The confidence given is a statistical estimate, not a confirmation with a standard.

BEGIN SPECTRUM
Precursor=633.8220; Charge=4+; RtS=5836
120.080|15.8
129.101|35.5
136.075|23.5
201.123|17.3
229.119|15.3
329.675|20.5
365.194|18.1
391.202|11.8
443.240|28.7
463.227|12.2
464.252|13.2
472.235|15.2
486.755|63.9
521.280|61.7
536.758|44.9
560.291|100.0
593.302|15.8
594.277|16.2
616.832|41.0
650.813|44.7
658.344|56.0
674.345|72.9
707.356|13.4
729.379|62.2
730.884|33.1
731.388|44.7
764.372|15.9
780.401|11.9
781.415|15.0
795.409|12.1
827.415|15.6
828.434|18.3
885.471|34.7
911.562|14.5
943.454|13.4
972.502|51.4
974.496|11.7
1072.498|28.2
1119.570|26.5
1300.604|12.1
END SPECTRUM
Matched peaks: 560.29 [y11++], 674.35 [y13++], 486.76 [y10++], 729.38 [y7], 521.28 [y5], 658.34 [y6], 972.50 [y10], 536.76 [b9++], 650.81 [b11++], 731.39 [y14++ isotope], 616.83 [y12++], 885.47 [y9], 730.88 [y14++], 443.24 [y9++], 1072.50 [b9], 1119.57 [y11], 136.08 [imm Y], 329.68 [y6++], 365.19 [y7++], 201.12 [internal LD-CO], 764.37 [y21+++], 120.08 [imm F], 593.30 [b10++], 229.12 [internal LD], 472.24 [b8++], 707.36 [b12++], 463.23 [b8-H2O++], 795.41 [y15++], 780.40 [b7]
Proposed peptides:
- LKDNHATYQ[Deamidated]LDLFSGVAHGFAAR, probability 95%
Mods: deamidation on Q9
Theoretical neutral mass: 2531.2557 Da
Error: +1.3 ppm
Backbone bonds with an ion: 12 of 22
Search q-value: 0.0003
Order not fixed by the main ion series: L1-K2, D3-T7, G15-V16, G19-R23

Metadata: Sample conditions: organism: Saccharomyces cerevisiae. Cleaved with trypsin. Fragmentation mode: HCD.